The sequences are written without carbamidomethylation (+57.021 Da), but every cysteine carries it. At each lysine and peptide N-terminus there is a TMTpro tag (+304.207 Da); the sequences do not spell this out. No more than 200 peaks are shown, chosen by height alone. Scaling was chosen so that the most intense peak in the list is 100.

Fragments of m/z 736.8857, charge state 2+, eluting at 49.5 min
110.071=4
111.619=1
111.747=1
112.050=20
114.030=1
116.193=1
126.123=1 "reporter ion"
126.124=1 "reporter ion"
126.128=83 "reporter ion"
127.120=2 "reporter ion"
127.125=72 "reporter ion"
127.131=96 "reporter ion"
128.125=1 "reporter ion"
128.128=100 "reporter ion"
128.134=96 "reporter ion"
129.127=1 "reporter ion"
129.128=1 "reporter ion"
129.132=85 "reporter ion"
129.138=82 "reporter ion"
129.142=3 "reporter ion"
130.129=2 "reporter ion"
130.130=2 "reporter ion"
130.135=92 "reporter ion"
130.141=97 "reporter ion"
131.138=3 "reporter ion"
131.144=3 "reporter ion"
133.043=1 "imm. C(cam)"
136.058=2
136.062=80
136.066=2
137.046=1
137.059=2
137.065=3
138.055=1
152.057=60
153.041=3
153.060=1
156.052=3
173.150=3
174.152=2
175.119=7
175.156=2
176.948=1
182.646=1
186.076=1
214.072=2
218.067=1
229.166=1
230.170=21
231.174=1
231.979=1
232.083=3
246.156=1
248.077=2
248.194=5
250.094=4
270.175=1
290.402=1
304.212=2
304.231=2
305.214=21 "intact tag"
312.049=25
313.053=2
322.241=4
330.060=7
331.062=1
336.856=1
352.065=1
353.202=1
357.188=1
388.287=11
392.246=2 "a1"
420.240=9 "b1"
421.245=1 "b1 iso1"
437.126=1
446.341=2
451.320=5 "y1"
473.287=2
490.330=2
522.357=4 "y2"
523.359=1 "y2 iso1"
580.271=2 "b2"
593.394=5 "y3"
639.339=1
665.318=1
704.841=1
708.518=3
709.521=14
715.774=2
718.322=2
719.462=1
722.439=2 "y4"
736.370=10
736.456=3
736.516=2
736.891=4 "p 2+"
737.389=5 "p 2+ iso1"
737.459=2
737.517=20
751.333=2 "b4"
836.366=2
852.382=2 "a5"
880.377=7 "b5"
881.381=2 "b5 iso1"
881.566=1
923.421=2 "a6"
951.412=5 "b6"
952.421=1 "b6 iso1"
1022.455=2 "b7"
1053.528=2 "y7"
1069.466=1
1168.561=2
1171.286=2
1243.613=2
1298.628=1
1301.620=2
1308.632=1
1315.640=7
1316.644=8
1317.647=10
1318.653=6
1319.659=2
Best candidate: DCGNEAAK (90%)
Mods: only the fixed ones
Elemental formula: C48[13C]14H103N13[15N]4O21S
Calculated mass: 1471.7586 Da
Error: -1.2 ppm
Intensity explained: 68%
Backbone bonds with an ion: 6 of 7
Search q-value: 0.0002
Protein match: Mitochondrial amidoxime reducing component 2 (MTARC2, Q969Z3)
Taxon: Homo sapiens
Observed mass: 1471.757 Da
Order taken from the database: G3-N4

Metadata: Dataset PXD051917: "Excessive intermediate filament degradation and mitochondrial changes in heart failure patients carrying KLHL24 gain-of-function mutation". The sample was sourced from Homo sapiens. Cleavage enzyme: trypsin. Instrument and fragmentation method: Orbitrap Exploris 480, HCD.